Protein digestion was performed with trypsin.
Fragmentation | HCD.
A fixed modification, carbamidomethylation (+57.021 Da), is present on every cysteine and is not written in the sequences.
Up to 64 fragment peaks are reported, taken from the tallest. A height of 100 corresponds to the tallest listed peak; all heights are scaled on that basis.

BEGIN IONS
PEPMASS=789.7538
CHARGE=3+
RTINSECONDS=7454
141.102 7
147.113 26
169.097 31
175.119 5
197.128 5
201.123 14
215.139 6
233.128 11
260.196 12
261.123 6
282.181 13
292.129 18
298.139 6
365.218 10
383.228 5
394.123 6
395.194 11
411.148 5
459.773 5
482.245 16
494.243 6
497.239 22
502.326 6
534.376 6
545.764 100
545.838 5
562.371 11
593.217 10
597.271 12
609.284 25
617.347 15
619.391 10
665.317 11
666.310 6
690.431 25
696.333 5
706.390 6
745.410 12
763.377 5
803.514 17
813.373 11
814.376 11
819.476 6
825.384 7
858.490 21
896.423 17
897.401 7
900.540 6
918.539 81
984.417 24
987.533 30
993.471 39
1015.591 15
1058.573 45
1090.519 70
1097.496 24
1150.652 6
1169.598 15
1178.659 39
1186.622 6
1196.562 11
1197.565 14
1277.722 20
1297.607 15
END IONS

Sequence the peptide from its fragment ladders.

Precursor record: m/z 789.7538 | charge 3+ | neutral mass 2366.240 Da.

y series read C-terminus first; origin at water plus a proton (19.018):
y1 147.113: +128.095 = K
y(n) 482.245: +335.132 = a stretch that the mass alone does not identify
y(n) 597.271: +115.026 = D
y(n) 696.333: +99.062 = V
y(n) 825.384: +129.051 = E
y(n) 896.423: +71.039 = A
y(n) 993.471: +97.048 = P
y(n) 1090.519: +97.048 = P
Remainder from the last y ion to MH+: 1276.73 = a stretch that the mass alone does not identify

b ions: N-terminus first, starting mass one proton (1.007):
b(n) 562.371: +561.364 = a stretch that the mass alone does not identify
b(n) 619.391: +57.020 = G
b(n) 690.431: +71.040 = A
b(n) 803.514: +113.083 = L/I
b(n) 918.539: +115.025 = D
b(n) 1015.591: +97.052 = P
b(n) 1178.659: +163.068 = Y
b(n) 1277.722: +99.063 = V

From these steps alone: {561.364}GALDPYVPPAEVD{335.132}K. Any L could be I.

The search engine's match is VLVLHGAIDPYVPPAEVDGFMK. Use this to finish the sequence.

561.364 Da is VLVLH, whose residues add up to 561.364.
335.132 Da is GFM, whose residues add up to 335.130.
Its calculated mass is 2366.234 Da, and the precursor gives 2366.240.

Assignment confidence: confident, 99%
Peak identities:
141.102 → int PA-CO
147.113 → y1
169.097 → int PA
197.128 → int VP
261.123 → y2-NH3
298.139 → int PAE
365.218 → int VPPA
395.194 → int PPAE
459.773 → b9^2
482.245 → y4
497.239 → y9^2
534.376 → a5
545.764 → y10^2
562.371 → b5
597.271 → y5
609.284 → int PPAEVD
619.391 → b6
690.431 → b7
696.333 → y6
803.514 → b8
825.384 → y7
896.423 → y8
900.540 → b9-H2O
918.539 → b9
993.471 → y9
1015.591 → b10
1090.519 → y10
1178.659 → b11
1277.722 → b12